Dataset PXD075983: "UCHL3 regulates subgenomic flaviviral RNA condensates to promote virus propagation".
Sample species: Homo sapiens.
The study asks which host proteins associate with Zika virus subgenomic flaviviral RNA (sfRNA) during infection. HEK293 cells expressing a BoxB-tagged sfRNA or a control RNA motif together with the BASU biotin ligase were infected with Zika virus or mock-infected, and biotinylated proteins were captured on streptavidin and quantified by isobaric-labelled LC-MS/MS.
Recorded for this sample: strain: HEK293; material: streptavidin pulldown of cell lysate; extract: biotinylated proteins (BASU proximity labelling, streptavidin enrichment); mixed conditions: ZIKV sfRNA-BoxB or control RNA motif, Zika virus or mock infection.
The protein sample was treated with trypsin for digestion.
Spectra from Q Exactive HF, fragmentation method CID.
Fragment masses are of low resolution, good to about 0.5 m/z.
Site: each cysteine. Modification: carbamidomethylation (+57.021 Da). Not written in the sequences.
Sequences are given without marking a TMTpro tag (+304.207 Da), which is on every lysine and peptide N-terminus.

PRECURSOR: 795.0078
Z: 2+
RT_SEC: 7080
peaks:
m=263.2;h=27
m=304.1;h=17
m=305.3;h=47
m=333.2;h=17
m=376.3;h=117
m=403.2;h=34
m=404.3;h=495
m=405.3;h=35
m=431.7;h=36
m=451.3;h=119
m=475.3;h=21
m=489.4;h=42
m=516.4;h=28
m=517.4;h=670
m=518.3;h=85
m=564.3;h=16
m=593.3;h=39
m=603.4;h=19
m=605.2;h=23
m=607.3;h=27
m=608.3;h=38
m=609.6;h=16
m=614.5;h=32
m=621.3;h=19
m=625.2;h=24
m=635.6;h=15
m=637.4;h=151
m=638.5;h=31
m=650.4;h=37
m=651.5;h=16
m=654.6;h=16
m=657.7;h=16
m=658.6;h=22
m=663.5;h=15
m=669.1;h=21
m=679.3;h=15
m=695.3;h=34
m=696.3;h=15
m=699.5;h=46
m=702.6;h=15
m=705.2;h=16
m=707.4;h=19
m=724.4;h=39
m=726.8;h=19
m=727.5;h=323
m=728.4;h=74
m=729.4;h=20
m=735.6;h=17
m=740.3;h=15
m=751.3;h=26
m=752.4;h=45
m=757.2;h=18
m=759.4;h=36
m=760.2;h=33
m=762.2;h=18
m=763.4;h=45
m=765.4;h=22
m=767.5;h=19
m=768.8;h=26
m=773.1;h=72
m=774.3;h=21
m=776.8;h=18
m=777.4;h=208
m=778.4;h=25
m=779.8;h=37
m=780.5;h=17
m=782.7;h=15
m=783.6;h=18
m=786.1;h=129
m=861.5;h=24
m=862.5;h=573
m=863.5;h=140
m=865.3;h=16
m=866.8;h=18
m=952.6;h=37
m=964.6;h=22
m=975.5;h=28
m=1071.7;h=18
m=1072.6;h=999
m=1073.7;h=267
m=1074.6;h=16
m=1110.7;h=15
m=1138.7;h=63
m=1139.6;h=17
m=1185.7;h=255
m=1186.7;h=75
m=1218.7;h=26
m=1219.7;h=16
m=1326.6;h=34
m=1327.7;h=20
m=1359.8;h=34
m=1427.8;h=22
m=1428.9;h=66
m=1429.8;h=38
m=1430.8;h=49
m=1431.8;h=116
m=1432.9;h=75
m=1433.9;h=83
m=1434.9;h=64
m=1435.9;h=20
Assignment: VIPLPQWK
Estimated confidence: high
Close rivals: n/a
Molecular formula: C65[13C]14H127N13[15N]4O16
Precursor error: +0.8 ppm
Explained intensity: 68%
Source protein: SAGA-associated factor 29 (SGF29, Q96ES7)
Location: 210-217
Labelled peaks: 1072.6 -> y6+, 517.4 -> b2+, 862.5 -> y4+, 404.3 -> b1+, 727.5 -> b4+, 1073.7 -> y6+ isotope, 1185.7 -> y7+, 637.4 -> y2+, 863.5 -> y4+ isotope, 786.1 -> precursor-H2O++, 451.3 -> y1+, 376.3 -> a1+, 518.3 -> b2+ isotope, 1186.7 -> y7+ isotope, 728.4 -> b4+ isotope, 1138.7 -> b7+, 699.5 -> a4+, 489.4 -> a2+, 952.6 -> b6+, 431.7 -> y4++, 405.3 -> b1+ isotope, 614.5 -> b3+, 638.5 -> y2+ isotope, 975.5 -> y5+, 765.4 -> y3+, 1139.6 -> b7+ isotope